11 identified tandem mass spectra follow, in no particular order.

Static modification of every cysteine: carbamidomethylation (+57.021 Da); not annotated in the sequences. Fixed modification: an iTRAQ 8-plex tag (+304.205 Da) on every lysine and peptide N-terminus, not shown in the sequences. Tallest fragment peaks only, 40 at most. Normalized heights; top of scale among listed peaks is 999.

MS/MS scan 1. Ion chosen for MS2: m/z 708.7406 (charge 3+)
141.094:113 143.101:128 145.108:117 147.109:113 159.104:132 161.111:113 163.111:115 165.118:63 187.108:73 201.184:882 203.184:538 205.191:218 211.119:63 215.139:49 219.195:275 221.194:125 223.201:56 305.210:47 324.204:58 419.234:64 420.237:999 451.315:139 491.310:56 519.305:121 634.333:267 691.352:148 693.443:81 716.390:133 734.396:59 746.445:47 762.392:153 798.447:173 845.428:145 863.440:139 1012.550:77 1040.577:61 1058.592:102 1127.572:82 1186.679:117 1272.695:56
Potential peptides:
1. DVDGATLARLDLEK: 99%
Modifications: only the fixed ones
Bond coverage: 8 of 13
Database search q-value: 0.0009
Ions assigned: 420.237 b1; 634.333 b3; 762.392 b5; 691.352 b4; 845.428 b6-18; 451.315 y1; 863.440 b6; 716.390 b11^2; 519.305 b2; 693.443 y3; 734.396 a5; 491.310 a2; 305.210 cleaved tag

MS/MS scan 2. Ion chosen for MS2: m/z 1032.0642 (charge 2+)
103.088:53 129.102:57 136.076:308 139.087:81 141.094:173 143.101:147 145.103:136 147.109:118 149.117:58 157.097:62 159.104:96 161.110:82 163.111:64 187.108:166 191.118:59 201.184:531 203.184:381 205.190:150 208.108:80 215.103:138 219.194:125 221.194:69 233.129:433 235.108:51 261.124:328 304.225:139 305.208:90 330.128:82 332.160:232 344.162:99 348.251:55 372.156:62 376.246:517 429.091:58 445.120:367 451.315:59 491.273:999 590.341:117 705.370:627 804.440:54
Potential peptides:
1. ADVDVQPYAFTTK: 99%
Modifications: only the fixed ones
Bond coverage: 6 of 12
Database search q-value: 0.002
Ions assigned: 491.273 b2; 705.370 b4; 376.246 b1; 136.076 Y immonium; 332.160 internal PYA; 590.341 b3; 305.208 cleaved tag; 330.128 internal DVD; 451.315 y1; 348.251 a1; 804.440 b5

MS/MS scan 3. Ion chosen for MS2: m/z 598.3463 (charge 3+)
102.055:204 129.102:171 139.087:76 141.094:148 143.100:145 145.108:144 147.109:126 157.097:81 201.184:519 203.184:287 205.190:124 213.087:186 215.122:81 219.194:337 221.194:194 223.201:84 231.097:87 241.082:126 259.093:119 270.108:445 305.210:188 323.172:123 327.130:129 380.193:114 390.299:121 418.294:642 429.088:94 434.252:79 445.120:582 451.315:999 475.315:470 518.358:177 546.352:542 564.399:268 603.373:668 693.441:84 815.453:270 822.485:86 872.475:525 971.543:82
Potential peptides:
1. LGAGPDGVEEIK: 99%
Modifications: only the fixed ones
Bond coverage: 10 of 11
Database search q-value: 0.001
Ions assigned: 451.315 y1; 603.373 b4; 418.294 b1; 546.352 b3; 872.475 b7; 475.315 b2; 270.108 internal GPD; 815.453 b6; 564.399 y2; 102.055 E immonium; 305.210 cleaved tag; 213.087 internal PD; 518.358 a3; 129.102 internal GV-28; 327.130 internal GPDG; 241.082 internal EE-18; 390.299 a1; 259.093 internal EE; 231.097 internal EE-28; 822.485 y4; 693.441 y3; 971.543 b8; 157.097 internal GV

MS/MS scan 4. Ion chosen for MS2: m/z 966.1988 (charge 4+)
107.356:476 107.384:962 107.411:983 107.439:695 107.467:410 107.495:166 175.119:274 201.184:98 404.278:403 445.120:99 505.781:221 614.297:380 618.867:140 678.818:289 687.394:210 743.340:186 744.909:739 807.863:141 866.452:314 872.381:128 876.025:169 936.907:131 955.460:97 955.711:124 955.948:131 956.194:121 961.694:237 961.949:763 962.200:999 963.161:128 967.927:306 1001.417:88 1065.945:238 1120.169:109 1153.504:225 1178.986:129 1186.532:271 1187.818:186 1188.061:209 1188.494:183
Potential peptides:
1. VTSFRDLIHDQDEEEEEEEGQRFYAGGSER: 90%
Modifications: only the fixed ones
Bond coverage: 14 of 29
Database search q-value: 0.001
Ions assigned: 962.200 precursor-17^4 13C; 961.949 precursor-17^4; 744.909 b10^2; 404.278 b1; 614.297 y11^2; 866.452 b12^2; 678.818 y12^2; 175.119 y1; 1065.945 y18^2; 961.694 precursor-18^4; 1153.504 y29^3; 505.781 b6^2; 687.394 b9^2; 743.340 y13^2; 876.025 y22^3; 807.863 y14^2; 618.867 b8^2; 936.907 y16^2; 1178.986 y20-17^2; 872.381 y15^2; 1001.417 y17^2

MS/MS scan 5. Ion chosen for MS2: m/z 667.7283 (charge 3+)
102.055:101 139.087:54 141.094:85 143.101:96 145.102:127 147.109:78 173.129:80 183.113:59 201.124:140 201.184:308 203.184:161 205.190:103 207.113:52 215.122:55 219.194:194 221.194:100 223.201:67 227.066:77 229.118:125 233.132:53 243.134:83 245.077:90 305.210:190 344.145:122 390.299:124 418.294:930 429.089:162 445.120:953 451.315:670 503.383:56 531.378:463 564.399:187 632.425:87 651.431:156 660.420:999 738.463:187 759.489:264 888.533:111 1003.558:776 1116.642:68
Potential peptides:
1. ILEVEDLFSSLK: 99%
Modifications: only the fixed ones
Bond coverage: 11 of 11
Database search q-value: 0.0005
Ions assigned: 660.420 b3; 418.294 b1; 1003.558 b6; 451.315 y1; 531.378 b2; 759.489 b4; 305.210 cleaved tag; 564.399 y2; 738.463 y4; 651.431 y3; 201.124 internal SL; 229.118 internal EV; 390.299 a1; 344.145 internal VED; 888.533 b5; 102.055 E immonium; 245.077 internal ED; 632.425 a3; 243.134 internal LE; 173.129 internal SL-28; 227.066 internal ED-18; 1116.642 b7; 183.113 internal SL-18; 503.383 a2

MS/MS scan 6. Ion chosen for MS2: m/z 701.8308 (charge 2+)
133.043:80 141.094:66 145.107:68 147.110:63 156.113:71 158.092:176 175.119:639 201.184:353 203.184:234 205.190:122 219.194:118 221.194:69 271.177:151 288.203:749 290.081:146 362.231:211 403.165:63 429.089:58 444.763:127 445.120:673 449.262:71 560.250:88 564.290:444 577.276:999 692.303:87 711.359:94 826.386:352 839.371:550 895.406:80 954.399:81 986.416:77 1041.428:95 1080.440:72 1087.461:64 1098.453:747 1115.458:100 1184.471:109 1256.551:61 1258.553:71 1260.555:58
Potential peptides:
1. GSDFDCELR: 99%
Modifications: only the fixed ones
Bond coverage: 8 of 8
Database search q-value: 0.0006
Ions assigned: 577.276 y4; 288.203 y2; 175.119 y1; 839.371 y6; 564.290 b3; 826.386 b5; 362.231 b1; 158.092 y1-17; 271.177 y2-17; 290.081 internal CE; 1115.458 b7; 1041.428 y8; 711.359 b4; 560.250 y4-17; 692.303 y5; 954.399 y7; 133.043 C(cam) immonium; 986.416 b6; 449.262 b2; 1087.461 a7; 403.165 internal CEL

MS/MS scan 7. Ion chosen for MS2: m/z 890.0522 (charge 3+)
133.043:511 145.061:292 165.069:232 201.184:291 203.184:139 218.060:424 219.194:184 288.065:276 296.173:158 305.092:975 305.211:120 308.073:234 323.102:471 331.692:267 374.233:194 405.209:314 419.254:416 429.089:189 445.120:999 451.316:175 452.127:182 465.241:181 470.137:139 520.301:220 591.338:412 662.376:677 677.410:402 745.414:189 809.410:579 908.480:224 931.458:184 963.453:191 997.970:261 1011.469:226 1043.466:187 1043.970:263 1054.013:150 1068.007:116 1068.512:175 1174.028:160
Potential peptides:
1. NTAAM(ox)VCSLENREECLM(ox)CGS: 99%
Modifications: oxidation on M5 and oxidation on M17
Bond coverage: 11 of 19
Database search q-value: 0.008
Ions assigned: 305.092 y3-18; 662.376 b4; 809.410 b5; 133.043 C(cam) immonium; 323.102 y3; 218.060 internal CG; 419.254 b1; 591.338 b3; 145.061 y2-18; 1043.970 b15^2 13C; 308.073 internal M(ox)C; 908.480 b6; 520.301 b2; 963.453 b14^2; 745.414 b5-64; 1043.466 b15^2; 452.127 y4-18; 1068.512 b7; 470.137 y4; 305.211 cleaved tag

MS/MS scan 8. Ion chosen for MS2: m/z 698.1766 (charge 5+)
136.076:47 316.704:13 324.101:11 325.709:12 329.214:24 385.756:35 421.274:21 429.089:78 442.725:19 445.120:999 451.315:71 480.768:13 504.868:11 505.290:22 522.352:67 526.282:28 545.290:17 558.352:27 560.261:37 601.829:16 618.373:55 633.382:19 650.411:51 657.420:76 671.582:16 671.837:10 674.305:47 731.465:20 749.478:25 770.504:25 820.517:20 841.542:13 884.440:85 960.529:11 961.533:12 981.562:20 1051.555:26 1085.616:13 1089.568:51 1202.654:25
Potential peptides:
1. EAILNDEIYCPPETAVLLASYAVQAK: 90%
Modifications: only the fixed ones
Bond coverage: 12 of 25
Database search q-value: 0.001
Ions assigned: 451.315 y1; 522.352 y2; 618.373 b3; 650.411 y3; 1089.568 b7; 136.076 Y immonium; 749.478 y4; 1202.654 b8; 505.290 b2; 820.517 y5; 731.465 b4; 981.562 y16^2; 633.382 y3-17; 961.533 b6 13C; 325.709 y3^2; 960.529 b6

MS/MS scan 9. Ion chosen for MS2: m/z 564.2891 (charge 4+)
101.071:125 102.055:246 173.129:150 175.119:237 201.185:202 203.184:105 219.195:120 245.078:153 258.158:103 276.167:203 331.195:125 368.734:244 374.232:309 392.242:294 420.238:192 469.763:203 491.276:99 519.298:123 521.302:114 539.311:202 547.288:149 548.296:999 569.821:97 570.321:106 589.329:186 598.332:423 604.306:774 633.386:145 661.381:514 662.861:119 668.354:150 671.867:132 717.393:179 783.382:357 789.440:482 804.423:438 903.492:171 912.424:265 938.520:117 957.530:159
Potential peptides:
1. SFEDEFGTVSDKER: 99%
Modifications: only the fixed ones
Bond coverage: 11 of 13
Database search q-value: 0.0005
Ions assigned: 598.332 y8^2; 783.382 b4; 392.242 b1; 912.424 b5; 102.055 E immonium; 368.734 y3^2; 175.119 y1; 469.763 y5^2; 539.311 b2; 589.329 y8-18^2; 668.354 b3; 671.867 y9^2; 519.298 y6^2; 662.861 y9-18^2; 938.520 y5; 521.302 b2-18; 570.321 y7^2 13C; 569.821 y7^2

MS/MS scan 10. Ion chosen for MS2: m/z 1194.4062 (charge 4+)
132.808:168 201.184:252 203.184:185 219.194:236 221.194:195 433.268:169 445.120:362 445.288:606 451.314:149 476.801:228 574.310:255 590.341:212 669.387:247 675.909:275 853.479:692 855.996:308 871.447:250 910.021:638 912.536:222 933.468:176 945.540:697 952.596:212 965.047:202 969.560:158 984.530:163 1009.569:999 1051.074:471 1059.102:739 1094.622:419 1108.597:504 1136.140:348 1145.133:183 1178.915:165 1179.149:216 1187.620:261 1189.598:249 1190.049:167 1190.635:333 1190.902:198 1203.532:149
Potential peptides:
1. QSKPVTTPEEIAQVATISANGDKDIGNIISDAM(ox)K: 90%
Modifications: oxidation on M33
Bond coverage: 15 of 33
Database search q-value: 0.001
Ions assigned: 1009.569 b13^2; 1059.102 b14^2; 945.540 b12^2; 853.479 b10^2; 910.021 b11^2; 1051.074 y14^2; 1094.622 b15^2; 1136.140 b16-18^2; 675.909 b7^2; 871.447 y5; 669.387 y3; 476.801 b3^2; 952.596 b3; 965.047 y12^2; 433.268 b1; 984.530 y6; 451.314 y1

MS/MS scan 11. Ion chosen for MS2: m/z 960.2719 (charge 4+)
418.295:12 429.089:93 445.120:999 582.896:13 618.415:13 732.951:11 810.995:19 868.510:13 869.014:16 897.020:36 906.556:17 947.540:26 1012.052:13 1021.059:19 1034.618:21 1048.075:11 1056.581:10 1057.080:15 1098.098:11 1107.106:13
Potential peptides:
1. IVEFLQSFDEITAM(ox)TGDGVNDAPALKK: 99%
Modifications: oxidation on M14
Bond coverage: 13 of 26
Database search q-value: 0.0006
Ions assigned: 897.020 y12^2; 947.540 y13^2; 1034.618 b6; 1021.059 y14^2; 810.995 y10^2; 906.556 b5; 869.014 y11^2 13C; 1057.080 y15^2 13C; 1107.106 y16^2; 868.510 y11^2; 1012.052 y14-18^2; 582.896 y5^2; 618.415 y6^2; 418.295 b1; 732.951 y8^2; 1048.075 y15-17^2; 1098.098 y16-18^2; 1056.581 y15^2

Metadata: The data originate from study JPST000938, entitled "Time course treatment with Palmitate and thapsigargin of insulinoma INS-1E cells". Organism of origin: Rattus rattus. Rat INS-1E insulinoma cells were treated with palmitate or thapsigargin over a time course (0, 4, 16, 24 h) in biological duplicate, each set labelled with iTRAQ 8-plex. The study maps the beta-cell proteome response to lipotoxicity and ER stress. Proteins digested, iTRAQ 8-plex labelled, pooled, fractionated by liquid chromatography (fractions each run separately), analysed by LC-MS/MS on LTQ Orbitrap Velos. Digest: trypsin. Fragmentation: HCD; instrument: LTQ Orbitrap Velos.